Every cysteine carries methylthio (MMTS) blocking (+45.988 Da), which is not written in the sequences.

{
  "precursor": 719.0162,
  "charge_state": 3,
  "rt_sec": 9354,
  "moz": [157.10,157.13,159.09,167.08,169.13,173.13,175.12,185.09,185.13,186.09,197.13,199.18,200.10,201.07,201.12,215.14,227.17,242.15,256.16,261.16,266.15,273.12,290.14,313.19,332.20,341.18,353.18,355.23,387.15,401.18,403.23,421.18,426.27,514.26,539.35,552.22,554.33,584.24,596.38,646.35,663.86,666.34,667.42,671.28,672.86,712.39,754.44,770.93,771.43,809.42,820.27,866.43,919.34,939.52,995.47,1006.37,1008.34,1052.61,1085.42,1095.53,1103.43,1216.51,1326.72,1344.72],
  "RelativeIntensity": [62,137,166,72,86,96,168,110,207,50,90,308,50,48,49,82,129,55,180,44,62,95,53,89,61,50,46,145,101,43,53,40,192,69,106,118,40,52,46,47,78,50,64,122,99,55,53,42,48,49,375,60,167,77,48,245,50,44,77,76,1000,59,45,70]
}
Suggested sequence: LIQALGASGQLPSVCSYMDR 0.60; alternatively IIQALGASGQLPSVCSYMDR 0.35
Explained peaks (top candidate): 157.10 int. PS-CO, 157.13 int. AL-CO, 167.08 int. PS-H2O, 175.12 y1, 185.09 int. PS, 185.13 int. AL, 186.09 int. GQ, 199.18 a2, 200.10 int. QA, 227.17 b2, 242.15 int. IQ, 273.12 y2-NH3, 290.14 y2, 313.19 int. IQA, 355.23 b3, 421.18 y3, 426.27 b4, 539.35 b5, 552.22 y9++, 584.24 y4, 596.38 b6, 671.28 y5, 754.44 b8, 820.27 y6, 919.34 y7, 939.52 b10, 1006.37 y8, 1052.61 b11, 1085.42 y9-H2O, 1103.43 y9, 1216.51 y10

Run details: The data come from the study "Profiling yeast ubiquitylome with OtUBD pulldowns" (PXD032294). The sample originates from Saccharomyces cerevisiae. Conditions of this sample: material: whole cell lysate, affinity pulldown eluate; medium: YPD; time: mid-exponential phase. Digested with trypsin. Instrument = Q Exactive.